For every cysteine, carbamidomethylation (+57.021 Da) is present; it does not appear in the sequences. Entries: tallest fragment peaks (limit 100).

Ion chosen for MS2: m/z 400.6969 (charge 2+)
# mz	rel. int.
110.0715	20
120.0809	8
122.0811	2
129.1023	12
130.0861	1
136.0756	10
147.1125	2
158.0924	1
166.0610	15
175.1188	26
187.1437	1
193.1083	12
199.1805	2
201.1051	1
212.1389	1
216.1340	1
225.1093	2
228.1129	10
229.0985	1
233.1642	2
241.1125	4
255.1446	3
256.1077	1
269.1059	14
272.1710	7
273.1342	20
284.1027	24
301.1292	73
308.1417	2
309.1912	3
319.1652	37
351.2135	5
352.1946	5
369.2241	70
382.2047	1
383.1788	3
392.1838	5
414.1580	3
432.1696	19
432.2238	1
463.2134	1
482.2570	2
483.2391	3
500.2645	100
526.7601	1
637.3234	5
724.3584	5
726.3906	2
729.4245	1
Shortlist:
* YHMPPR (prob. 99%)
Mods: none; Molecular formula: C36H53N11O8S; Theoretical neutral mass: 799.3799 Da; Precursor error: -0.9 ppm; Share of listed intensity explained: 79%; Bonds covered: 5 of 5; Protein's organism: Homo sapiens; Residues whose order the peaks leave open: none
Peak assignments: 110.0715 (H immonium); 136.0756 (Y immonium); 158.0924 (y(1)-NH3); 175.1188 (y(1)); 201.1051 (internal MP-CO); 229.0985 (internal MP); 241.1125 (internal HM-CO); 255.1446 (y(2)-NH3); 256.1077 (b(4)-H2O 2+); 269.1059 (internal HM); 272.1710 (y(2)); 273.1342 (a(2)); 301.1292 (b(2)); 319.1652 (y(5) 2+); 351.2135 (y(3)-H2O); 352.1946 (y(3)-NH3); 369.2241 (y(3)); 392.1838 (parent-NH3 2+); 414.1580 (b(3)-H2O); 432.1696 (b(3)); 463.2134 (internal HMPP); 482.2570 (y(4)-H2O); 483.2391 (y(4)-NH3); 500.2645 (y(4)); 637.3234 (y(5))

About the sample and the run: Origin (species): Homo sapiens. Proteins were cut into peptides with trypsin. Precursor fragmentation: HCD.